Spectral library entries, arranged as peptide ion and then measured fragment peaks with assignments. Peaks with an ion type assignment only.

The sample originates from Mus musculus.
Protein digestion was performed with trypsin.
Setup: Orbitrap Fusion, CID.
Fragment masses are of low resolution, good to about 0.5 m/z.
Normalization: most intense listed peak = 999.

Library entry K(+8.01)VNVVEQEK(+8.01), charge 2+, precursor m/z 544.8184
#1 412.4|101 y3
#2 449.3|101 b4
#3 535.6|999 precursor-H2O^2
#4 640.2|340 y5
#5 641.0|97 y5+i
#6 677.3|123 b6
#7 739.3|97 y6
#8 805.5|73 b7
#9 853.4|592 y7
#10 854.4|198 y7+i
#11 934.4|100 b8
#12 952.4|515 y8
#13 953.5|142 y8+i
Conf.: confident, 99%